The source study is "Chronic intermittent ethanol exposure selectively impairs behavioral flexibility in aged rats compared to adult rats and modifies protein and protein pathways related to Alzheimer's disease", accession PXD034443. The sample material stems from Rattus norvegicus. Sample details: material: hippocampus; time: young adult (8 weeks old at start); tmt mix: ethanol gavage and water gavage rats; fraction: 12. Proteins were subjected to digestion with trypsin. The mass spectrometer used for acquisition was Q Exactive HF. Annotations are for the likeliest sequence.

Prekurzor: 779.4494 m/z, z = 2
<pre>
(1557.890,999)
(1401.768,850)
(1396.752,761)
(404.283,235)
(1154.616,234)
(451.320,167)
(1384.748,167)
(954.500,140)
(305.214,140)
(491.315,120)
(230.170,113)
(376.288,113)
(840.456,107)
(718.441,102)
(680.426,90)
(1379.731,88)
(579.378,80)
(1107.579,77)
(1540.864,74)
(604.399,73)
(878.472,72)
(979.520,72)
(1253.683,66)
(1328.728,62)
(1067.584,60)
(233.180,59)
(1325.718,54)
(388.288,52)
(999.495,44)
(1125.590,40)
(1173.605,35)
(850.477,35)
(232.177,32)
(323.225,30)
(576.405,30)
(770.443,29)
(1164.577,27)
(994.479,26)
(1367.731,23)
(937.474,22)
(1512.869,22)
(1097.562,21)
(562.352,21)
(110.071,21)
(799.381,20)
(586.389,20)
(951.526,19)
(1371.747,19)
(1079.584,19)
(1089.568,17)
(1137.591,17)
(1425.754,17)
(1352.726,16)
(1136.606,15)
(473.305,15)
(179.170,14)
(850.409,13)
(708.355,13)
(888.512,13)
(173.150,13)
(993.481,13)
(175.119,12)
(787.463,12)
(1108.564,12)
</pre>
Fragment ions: 451.320: y1 +K[TMTpro] | 579.378: y2 +Q | 680.426: y3 +T | 840.456: y4 +C[Carbamidomethyl] | 954.500: y5 +N | 1067.584: y6 +L | 1154.616: y7 +S | 404.283: b1 +[TMTpro]-V | 491.315: b2 +S | 604.399: b3 +L | 718.441: b4 +N | 878.472: b5 +C[Carbamidomethyl] | 979.520: b6 +T | 1107.579: b7 +Q | 562.352: y2-NH3 | 937.474: y5-NH3 | 1136.606: y7-H2O | 1137.591: y7-NH3 | 473.305: b2-H2O | 586.389: b3-H2O | 1089.568: b7-H2O | 376.288: a1 | 576.405: a3 | 850.477: a5 | 951.526: a6 | 1079.584: a7 | 770.443: parent-H2O^2 | 1557.890: parent | 305.214: tag ion
ID: [TMTpro]-VSLNC[Carbamidomethyl]TQK[TMTpro] (0.99)
Chemical formula: C54[13C]14H118N14[15N]4O20S | Calculated monoisotopic mass: 1556.8842 Da | Precursor mass error: +0.1 ppm | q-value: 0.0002 | Protein match: NIF3-like protein 1 (Nif3l1, Q4V7D6) | Residues: 208-215 | Residues the ladder does not order: none